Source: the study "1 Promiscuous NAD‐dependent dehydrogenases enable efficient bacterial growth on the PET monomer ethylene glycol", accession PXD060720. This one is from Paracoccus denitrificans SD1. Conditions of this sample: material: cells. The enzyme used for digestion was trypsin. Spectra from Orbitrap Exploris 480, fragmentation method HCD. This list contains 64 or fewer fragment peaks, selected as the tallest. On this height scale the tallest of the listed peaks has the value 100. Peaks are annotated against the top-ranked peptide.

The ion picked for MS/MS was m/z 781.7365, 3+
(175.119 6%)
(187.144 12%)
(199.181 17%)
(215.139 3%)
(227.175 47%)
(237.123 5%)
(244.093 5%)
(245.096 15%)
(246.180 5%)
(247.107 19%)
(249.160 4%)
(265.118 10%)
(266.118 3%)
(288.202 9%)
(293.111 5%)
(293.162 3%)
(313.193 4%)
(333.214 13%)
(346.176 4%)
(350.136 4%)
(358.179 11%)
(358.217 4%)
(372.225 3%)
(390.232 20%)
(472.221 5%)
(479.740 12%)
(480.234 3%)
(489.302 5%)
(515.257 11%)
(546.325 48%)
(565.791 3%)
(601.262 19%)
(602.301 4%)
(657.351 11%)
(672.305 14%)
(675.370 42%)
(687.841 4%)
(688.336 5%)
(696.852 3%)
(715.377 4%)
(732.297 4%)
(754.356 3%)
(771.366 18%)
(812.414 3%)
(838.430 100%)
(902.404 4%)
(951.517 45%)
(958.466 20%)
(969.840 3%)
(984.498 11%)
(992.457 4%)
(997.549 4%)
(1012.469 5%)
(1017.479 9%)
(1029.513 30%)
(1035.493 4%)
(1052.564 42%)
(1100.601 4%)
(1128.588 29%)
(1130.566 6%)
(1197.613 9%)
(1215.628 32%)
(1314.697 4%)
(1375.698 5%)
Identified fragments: 838.430 -> y8 | 546.325 -> y6 | 227.175 -> b2 | 951.517 -> y9 | 675.370 -> y7 | 1052.564 -> y10 | 1215.628 -> y11 | 1029.513 -> b9 | 1128.588 -> b10 | 958.466 -> b8 | 390.232 -> y4 | 601.262 -> internal-PM[Oxidation]INE | 247.107 -> internal-YT-H2O | 199.181 -> a2 | 245.096 -> internal-PM[Oxidation] | 672.305 -> internal-PM[Oxidation]INEA | 333.214 -> y3 | 187.144 -> internal-TL-CO | 984.498 -> y18-H2O^2 | 358.179 -> internal-PM[Oxidation]I | 657.351 -> y7-H2O | 265.118 -> internal-YT | 1197.613 -> y11-H2O | 246.180 -> y2 | 472.221 -> internal-PM[Oxidation]IN | 237.123 -> internal-YT-CO | 489.302 -> y5 | 293.111 -> internal-YE | 244.093 -> internal-NE | 602.301 -> b5 | 1314.697 -> y12 | 350.136 -> internal-YEG | 358.217 -> b3 | 372.225 -> y4-H2O | 812.414 -> b7-NH3 | 215.139 -> internal-TL
Possible identities:
  ILMPM[Oxidation]INEAVYTLYEGVGSVK (0.95)
PTMs: oxidation on M5; Precursor mass error: -1.1 ppm; Backbone bonds with an ion: 15 of 20; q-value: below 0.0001; Species: Paracoccus denitrificans; Neutral mass: 2342.188 Da; Order taken from the database: P4-M5, I6-E8, V20-K21